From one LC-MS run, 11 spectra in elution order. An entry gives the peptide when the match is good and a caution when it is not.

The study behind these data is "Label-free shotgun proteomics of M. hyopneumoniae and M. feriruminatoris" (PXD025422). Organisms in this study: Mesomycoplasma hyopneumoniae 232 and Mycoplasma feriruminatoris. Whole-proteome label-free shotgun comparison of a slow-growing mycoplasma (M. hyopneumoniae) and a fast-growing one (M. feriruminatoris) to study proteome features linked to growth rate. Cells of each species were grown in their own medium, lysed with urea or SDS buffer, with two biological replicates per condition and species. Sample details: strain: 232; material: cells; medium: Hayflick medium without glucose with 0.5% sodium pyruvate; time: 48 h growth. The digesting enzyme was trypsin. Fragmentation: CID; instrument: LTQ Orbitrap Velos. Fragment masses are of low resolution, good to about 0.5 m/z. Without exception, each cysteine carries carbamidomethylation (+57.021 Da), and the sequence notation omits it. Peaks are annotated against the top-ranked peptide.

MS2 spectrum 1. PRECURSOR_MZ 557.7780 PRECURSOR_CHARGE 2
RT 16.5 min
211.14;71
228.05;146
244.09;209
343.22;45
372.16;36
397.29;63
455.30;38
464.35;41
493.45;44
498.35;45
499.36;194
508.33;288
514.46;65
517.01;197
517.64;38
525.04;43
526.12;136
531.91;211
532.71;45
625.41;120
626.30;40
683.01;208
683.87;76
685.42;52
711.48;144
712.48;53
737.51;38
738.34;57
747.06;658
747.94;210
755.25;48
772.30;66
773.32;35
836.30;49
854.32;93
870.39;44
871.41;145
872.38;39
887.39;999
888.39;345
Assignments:
- y2, 244.09
- y6, 685.42
- y8, 887.39
- y9²⁺, 508.33
- b2, 228.05
- b8, 871.41
- y8-NH3, 870.39
- y9-H2O²⁺, 499.36
- b2-NH3, 211.14
- b5-H2O, 526.12
- b8-NH3, 854.32
- b8 isotope, 872.38
- y8 isotope, 888.39
Sequences that fit:
- VQN(+0.98)SNNNVPK [45%]
- VQNSN(+0.98)NNVPK [20%]
- VQNSNNN(+0.98)VPK [15%]
- VQNSNN(+0.98)NVPK [15%]
Positional isomers that this scan does not fully resolve.

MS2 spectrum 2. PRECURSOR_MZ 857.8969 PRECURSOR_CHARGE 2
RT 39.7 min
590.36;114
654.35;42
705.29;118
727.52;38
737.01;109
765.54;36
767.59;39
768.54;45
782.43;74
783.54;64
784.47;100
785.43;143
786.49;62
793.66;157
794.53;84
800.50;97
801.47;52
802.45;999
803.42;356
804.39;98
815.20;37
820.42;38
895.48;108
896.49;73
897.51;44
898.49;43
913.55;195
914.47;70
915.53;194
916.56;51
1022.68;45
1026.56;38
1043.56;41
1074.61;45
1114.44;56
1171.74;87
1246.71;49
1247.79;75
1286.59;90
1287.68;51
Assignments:
- y5, 590.36
- y6, 705.29
- y7, 802.45
- y8, 915.53
- y9, 1043.56
- y11, 1171.74
- y12, 1286.59
- y14²⁺, 737.01
- b8, 800.50
- b9, 913.55
- y7-H2O, 784.47
- y7-NH3, 785.43
- y9-NH3, 1026.56
- b7-H2O, 654.35
- b8-H2O, 782.43
- b9-H2O, 895.48
- y7-NH3 isotope, 786.49
- y7 isotope, 803.42
- b9 isotope, 914.47
- y8 isotope, 916.56
- y12 isotope, 1287.68
Sequences that fit:
- LEGEN(+0.98)GAQLPN(+0.98)SNQNK [50%]
- LEGEN(+0.98)GAQLPNSNQN(+0.98)K [25%]
- LEGEN(+0.98)GAQLPNSN(+0.98)QNK [15%]
- LEGEN(+0.98)GAQLPNSNQ(+0.98)NK [5%]
Positional isomers that this scan does not fully resolve.

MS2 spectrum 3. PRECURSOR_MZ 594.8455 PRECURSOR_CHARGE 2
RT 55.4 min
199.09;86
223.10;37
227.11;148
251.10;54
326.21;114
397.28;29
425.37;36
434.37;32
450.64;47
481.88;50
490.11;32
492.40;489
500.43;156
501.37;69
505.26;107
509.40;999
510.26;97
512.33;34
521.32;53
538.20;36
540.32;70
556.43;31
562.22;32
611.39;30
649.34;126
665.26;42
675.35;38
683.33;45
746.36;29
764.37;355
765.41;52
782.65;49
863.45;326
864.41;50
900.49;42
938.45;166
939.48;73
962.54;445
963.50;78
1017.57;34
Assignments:
- y4, 434.37
- y5, 521.32
- y7, 649.34
- y8, 764.37
- y9, 863.45
- y10, 962.54
- y10²⁺, 481.88
- y11²⁺, 538.20
- b2, 227.11
- b3, 326.21
- b4, 425.37
- b5, 540.32
- b6, 611.39
- y8-H2O, 746.36
- a2, 199.09
- a4, 397.28
- a5, 512.33
- y8 isotope, 765.41
- y9 isotope, 864.41
- y10 isotope, 963.50
Sequences that fit:
- ILVVN(+0.98)AGSSSIK [99%]

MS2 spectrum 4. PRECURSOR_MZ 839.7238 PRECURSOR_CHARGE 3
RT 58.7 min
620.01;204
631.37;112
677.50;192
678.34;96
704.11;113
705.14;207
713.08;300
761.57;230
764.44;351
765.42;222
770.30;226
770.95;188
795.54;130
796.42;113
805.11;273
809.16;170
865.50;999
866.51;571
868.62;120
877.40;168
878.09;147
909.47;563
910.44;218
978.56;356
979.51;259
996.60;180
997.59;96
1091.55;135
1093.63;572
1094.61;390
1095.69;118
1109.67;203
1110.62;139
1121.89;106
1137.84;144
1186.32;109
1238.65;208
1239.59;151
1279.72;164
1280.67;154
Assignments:
- y7, 764.44
- y8, 865.50
- y9, 978.56
- y10, 1093.63
- y12, 1279.72
- y13²⁺, 705.14
- y15²⁺, 805.11
- y21²⁺, 1137.84
- b8, 909.47
- b9, 996.60
- b10, 1109.67
- b11, 1238.65
- b11²⁺, 620.01
- b13²⁺, 713.08
- b14²⁺, 770.30
- b16²⁺, 877.40
- b21²⁺, 1121.89
- b22²⁺, 1186.32
- b10-H2O, 1091.55
- b16-H2O²⁺, 868.62
- y6 or b12²⁺, 677.50
- y14²⁺ or b14-H2O²⁺, 761.57
- y7 isotope, 765.42
- y8 isotope, 866.51
- b8 isotope, 910.44
- b9 isotope, 997.59
- y10 isotope, 1094.61
- b10 isotope, 1110.62
- b11 isotope, 1239.59
- y12 isotope, 1280.67
Sequences that fit:
- DQAESHQISLEN(+0.98)ADLTSTNSVEK [70%]
- DQAESHQISLENADLTSTN(+0.98)SVEK [15%]
- another sequence or form [15%]
Positional isomers that this scan does not fully resolve.

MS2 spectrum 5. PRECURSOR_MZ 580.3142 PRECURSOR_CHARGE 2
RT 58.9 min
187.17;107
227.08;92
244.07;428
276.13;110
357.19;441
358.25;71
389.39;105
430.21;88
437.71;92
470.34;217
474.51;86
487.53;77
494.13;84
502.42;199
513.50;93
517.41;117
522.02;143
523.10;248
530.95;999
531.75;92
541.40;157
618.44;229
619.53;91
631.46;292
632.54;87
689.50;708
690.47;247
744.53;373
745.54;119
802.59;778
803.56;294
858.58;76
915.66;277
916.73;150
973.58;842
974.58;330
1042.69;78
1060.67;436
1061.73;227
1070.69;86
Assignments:
- y2, 276.13
- y3, 389.39
- y4, 502.42
- y5, 631.46
- y6, 744.53
- y7, 858.58
- y8, 973.58
- y8²⁺, 487.53
- y9, 1060.67
- y9²⁺, 530.95
- b2, 187.17
- y9-H2O, 1042.69
- y9-H2O²⁺, 522.02
- y5 isotope, 632.54
- y6 isotope, 745.54
- y8 isotope, 974.58
- y9 isotope, 1061.73
Sequences that fit:
- VSN(+0.98)NLELIEK [85%]
- VSNN(+0.98)LELIEK [15%]
Positional isomers that this scan does not fully resolve.

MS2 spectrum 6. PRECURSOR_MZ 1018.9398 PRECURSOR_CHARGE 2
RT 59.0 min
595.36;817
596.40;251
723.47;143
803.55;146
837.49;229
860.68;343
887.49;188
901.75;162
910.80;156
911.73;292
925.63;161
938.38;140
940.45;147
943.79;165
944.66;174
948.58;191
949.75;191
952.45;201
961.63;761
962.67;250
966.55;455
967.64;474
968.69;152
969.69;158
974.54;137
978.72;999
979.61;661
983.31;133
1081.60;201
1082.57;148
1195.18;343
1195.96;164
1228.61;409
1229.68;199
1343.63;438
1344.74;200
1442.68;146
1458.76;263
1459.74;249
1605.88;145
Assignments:
- y5, 595.36
- y6, 723.47
- y7, 837.49
- y8, 966.55
- y9, 1081.60
- y10, 1228.61
- y11, 1343.63
- y12, 1458.76
- y13, 1605.88
- y13²⁺, 803.55
- y14²⁺, 860.68
- y16²⁺, 961.63
- b12, 1442.68
- y8-H2O, 948.58
- y16-H2O²⁺, 952.45
- b8-H2O, 938.38
- y5 isotope, 596.40
- y9 isotope, 1082.57
- y10 isotope, 1229.68
- y11 isotope, 1344.74
- y12 isotope, 1459.74
Sequences that fit:
- N(+0.98)TTNFDDFDENKPTYSK [75%]
- NTTN(+0.98)FDDFDENKPTYSK [20%]
Positional isomers that this scan does not fully resolve.

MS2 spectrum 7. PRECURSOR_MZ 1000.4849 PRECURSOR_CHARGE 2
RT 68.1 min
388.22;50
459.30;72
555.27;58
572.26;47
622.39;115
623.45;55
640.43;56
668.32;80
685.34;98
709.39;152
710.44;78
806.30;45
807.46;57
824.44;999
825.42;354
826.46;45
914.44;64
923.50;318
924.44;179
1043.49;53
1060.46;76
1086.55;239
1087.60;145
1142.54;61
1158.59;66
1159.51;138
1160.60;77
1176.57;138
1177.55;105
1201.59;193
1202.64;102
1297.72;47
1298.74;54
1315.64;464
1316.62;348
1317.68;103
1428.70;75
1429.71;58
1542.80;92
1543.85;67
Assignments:
- y3, 388.22
- y4, 459.30
- y5, 622.39
- y6, 709.39
- y7, 824.44
- y8, 923.50
- y9, 1086.55
- y10, 1201.59
- y11, 1315.64
- y12, 1428.70
- y13, 1542.80
- b5, 572.26
- b6, 685.34
- b8, 914.44
- b10, 1176.57
- y7-NH3, 807.46
- y11-H2O, 1297.72
- y11-NH3, 1298.74
- b5-NH3, 555.27
- b6-NH3, 668.32
- b9-NH3, 1060.46
- b10-H2O, 1158.59
- b10-NH3, 1159.51
- y5 isotope, 623.45
- y6 isotope, 710.44
- y7 isotope, 825.42
- y8 isotope, 924.44
- y9 isotope, 1087.60
- b10-NH3 isotope, 1160.60
- b10 isotope, 1177.55
- y10 isotope, 1202.64
- y11 isotope, 1316.62
- y12 isotope, 1429.71
- y13 isotope, 1543.85
Sequences that fit:
- ITNENINDYVN(+0.98)SYALQK [95%]

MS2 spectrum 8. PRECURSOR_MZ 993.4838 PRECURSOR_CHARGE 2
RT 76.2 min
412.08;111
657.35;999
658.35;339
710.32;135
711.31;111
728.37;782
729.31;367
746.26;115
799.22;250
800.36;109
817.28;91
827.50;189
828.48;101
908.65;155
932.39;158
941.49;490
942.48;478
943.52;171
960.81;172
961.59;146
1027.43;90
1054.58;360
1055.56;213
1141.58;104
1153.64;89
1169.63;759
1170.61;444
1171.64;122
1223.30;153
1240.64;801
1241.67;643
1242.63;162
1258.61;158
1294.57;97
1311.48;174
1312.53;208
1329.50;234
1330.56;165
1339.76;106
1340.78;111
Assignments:
- y5, 657.35
- y6, 728.37
- y7, 827.50
- y8, 941.49
- y9, 1054.58
- y10, 1169.63
- y11, 1240.64
- y12, 1339.76
- b8, 746.26
- b9, 817.28
- b10, 932.39
- b13, 1258.61
- b14, 1329.50
- y6-H2O, 710.32
- b9-H2O, 799.22
- b11-H2O, 1027.43
- b14-H2O, 1311.48
- b14-NH3, 1312.53
- y5 isotope, 658.35
- y6 isotope, 729.31
- b9-H2O isotope, 800.36
- y7 isotope, 828.48
- y9 isotope, 1055.56
- y10 isotope, 1170.61
- y11 isotope, 1241.67
- b14 isotope, 1330.56
- y12 isotope, 1340.78
Sequences that fit:
- GTGDSNDVAN(+0.98)LNVAPWQVK [90%]
- GTGDSNDVANLN(+0.98)VAPWQVK [5%]
Positional isomers that this scan does not fully resolve.

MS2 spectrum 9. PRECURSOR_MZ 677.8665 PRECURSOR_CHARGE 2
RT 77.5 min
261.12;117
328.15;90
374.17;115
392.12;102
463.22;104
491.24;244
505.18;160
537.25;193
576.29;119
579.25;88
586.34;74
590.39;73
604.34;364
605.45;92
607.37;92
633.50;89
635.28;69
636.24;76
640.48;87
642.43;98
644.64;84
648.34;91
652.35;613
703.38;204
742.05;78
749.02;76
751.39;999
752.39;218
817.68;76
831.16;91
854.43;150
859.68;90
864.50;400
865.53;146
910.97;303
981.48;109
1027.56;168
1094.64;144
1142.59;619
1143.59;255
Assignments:
- y2, 261.12
- y3, 374.17
- y4, 537.25
- y5, 652.35
- y6, 751.39
- y7, 864.50
- y8, 1027.56
- y9, 1142.59
- b3, 328.15
- b4, 491.24
- b5, 604.34
- b6, 703.38
- b8, 981.48
- b9, 1094.64
- y5-NH3, 635.28
- b5-H2O, 586.34
- a4, 463.22
- a5, 576.29
- b5 isotope, 605.45
- y6 isotope, 752.39
- y7 isotope, 865.53
- y9 isotope, 1143.59
Sequences that fit:
- IVDYLVN(+0.98)YINK [98%]

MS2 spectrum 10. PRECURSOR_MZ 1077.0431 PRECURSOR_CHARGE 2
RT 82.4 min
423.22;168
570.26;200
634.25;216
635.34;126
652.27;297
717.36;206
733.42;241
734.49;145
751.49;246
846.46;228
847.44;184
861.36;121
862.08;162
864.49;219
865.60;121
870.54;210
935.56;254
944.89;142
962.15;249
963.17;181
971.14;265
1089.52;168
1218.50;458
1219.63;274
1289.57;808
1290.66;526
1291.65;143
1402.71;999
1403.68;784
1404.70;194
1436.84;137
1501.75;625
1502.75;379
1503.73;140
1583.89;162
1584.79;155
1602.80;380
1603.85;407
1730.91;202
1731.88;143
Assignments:
- y3, 423.22
- y4, 570.26
- y5, 717.36
- y8, 1089.52
- y9, 1218.50
- y10, 1289.57
- y11, 1402.71
- y12, 1501.75
- y13, 1602.80
- y14²⁺, 870.54
- y16²⁺, 971.14
- b6, 652.27
- b7, 751.49
- b8, 864.49
- b9, 935.56
- b13, 1436.84
- b14, 1583.89
- b15, 1730.91
- y16-H2O²⁺, 962.15
- b6-H2O, 634.25
- b7-H2O, 733.42
- y6 or b8-H2O, 846.46
- b8 isotope, 865.60
- y9 isotope, 1219.63
- y10 isotope, 1290.66
- y11 isotope, 1403.68
- y12 isotope, 1502.75
- y13 isotope, 1603.85
- b15 isotope, 1731.88
Sequences that fit:
- VISNHTVLAENEEFFFEK [90%]

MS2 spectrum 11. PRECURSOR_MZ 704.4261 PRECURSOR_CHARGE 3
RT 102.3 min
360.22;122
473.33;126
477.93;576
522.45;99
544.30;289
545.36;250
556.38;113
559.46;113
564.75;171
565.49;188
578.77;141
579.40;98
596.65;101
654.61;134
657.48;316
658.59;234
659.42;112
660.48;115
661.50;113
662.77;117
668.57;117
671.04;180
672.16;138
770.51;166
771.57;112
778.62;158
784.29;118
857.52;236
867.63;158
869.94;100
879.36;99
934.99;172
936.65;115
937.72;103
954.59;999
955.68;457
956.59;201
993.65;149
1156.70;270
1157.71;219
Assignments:
- y3, 360.22
- y4, 473.33
- y5, 544.30
- y6, 657.48
- y7, 770.51
- y8, 857.52
- y9, 954.59
- y9²⁺, 477.93
- y10²⁺, 559.46
- y17²⁺, 934.99
- b7, 778.62
- b9, 993.65
- b10, 1156.70
- b10²⁺, 578.77
- b12²⁺, 671.04
- b14²⁺, 784.29
- y9-H2O, 936.65
- y9 isotope, 955.68
- b10 isotope, 1157.71
Sequences that fit:
- IKLPNIVTNYPSLLAIVNK with an M+1 precursor [99%]